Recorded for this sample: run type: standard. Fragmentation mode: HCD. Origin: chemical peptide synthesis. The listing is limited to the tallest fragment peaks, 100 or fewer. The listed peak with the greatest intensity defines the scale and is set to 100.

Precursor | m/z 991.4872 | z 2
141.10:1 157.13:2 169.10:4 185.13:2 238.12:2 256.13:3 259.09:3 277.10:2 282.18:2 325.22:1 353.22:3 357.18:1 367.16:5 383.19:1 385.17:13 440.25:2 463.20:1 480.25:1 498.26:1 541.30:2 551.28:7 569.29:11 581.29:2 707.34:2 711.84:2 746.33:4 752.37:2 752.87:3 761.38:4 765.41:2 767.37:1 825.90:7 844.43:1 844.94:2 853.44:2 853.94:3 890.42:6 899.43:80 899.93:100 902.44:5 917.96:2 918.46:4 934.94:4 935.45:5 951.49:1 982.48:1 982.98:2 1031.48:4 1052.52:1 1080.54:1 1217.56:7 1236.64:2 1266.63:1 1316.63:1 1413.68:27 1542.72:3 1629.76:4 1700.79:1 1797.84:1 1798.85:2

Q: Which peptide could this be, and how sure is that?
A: LAPASEPVWERPWSVEE - near certain

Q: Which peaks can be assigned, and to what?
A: {"y2": 277.10, "y4": 463.20, "y6": 746.33, "y7": 902.44, "y8": 1031.48, "y9": 1217.56, "y10": 1316.63, "y11": 1413.68, "y11^2+": 707.34, "y12": 1542.72, "y13": 1629.76, "y14": 1700.79, "y15": 1797.84, "y15^2+": 899.43, "y16^2+": 934.94, "b2": 185.13, "b3": 282.18, "b4": 353.22, "b5": 440.25, "b6": 569.29, "b8": 765.41, "b9": 951.49, "b10": 1080.54, "b11": 1236.64, "b15^2+": 853.44, "b16^2+": 917.96, "y2-18": 259.09, "y15-18^2+": 890.42, "b6-18": 551.28, "b15-18^2+": 844.43, "a2": 157.13, "a4": 325.22, "a6": 541.30, "precursor-18^2+": 982.48, "precursor-17^2+": 982.98, "internal AP-28": 141.10, "internal AP": 169.10, "internal PAS-18": 238.12, "internal PAS": 256.13, "internal PASE": 385.17, "internal PASEPV": 581.29, "b15-18^2+ M+1": 844.94, "b15^2+ M+1": 853.94, "y15^2+ M+1": 899.93, "b16^2+ M+1": 918.46, "y16^2+ M+1": 935.45, "y15 M+1": 1798.85}

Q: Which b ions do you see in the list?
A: b2, b3, b4, b5, b6, b8, b9, b10, b11, b15 and b16.

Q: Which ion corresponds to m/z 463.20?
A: For m/z 463.20, the assignment is y4: the last 4 residues (SVEE), charge 1+.